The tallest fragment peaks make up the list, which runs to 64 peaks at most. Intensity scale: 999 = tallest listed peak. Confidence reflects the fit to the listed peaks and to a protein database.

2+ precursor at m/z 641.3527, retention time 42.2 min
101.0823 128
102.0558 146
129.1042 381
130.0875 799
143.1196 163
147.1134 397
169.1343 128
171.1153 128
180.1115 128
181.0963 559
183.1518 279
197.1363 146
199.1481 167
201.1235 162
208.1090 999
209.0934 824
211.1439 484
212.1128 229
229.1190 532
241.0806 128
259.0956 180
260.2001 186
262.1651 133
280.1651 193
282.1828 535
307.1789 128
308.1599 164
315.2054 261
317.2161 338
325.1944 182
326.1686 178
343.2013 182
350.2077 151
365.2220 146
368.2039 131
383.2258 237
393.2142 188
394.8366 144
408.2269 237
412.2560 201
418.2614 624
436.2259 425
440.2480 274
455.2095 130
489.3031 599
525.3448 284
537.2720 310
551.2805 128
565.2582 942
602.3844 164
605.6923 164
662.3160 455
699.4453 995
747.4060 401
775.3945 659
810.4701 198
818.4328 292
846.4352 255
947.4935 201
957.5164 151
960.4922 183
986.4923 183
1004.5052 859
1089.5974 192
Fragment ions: 147.11 [y1 +K], 260.20 [y2 +I], 317.22 [y3 +G], 418.26 [y4 +T], 489.30 [y5 +A], 602.38 [y6 +L], 699.45 [y7 +P], 957.52 [y9 +EE], 130.09 [y1-NH3], 810.47 [y8-H2O], 208.11 [b2-H2O], 209.09 [b2-NH3], 307.18 [b3-H2O], 308.16 [b3-NH3], 436.23 [b4-H2O], 565.26 [b5-H2O], 662.32 [b6-H2O], 775.39 [b7-H2O], 846.44 [b8-H2O], 947.49 [b9-H2O], 1004.51 [b10-H2O], 201.12 [internal VE-CO], 211.14 [internal PL], 229.12 [internal VE], 282.18 [internal PLA], 326.17 [internal PVE], 383.23 [internal PLAT], 440.25 [internal PLATG], 455.21 [internal PVEE], 102.06 [immonium E]
Possible sequences:
1. QPVEEPLATGIK: 0.99
Chemical formula: C57H96N14O19; Calculated monoisotopic mass: 1280.6976 Da; Share of listed intensity explained: 65%; Backbone bonds with an ion: 8 of 11; From protein: ATP synthase subunit alpha (atpA, Q79VG7); Location: 143-154; Protein's organism: Corynebacterium glutamicum; Measured neutral mass: 1280.691 Da; Order not fixed by the main ion series: Q1-V3

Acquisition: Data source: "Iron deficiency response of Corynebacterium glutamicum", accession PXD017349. Sample organism: Corynebacterium glutamicum ATCC 13032. Conditions of this sample: strain: ATCC 13032; genotype: wild type; material: cells; medium: glucose minimal medium; time: late exponential phase; treatment: regular iron; dose: 36 µM iron. The proteins were cleaved with trypsin. These spectra were measured on TripleTOF 6600.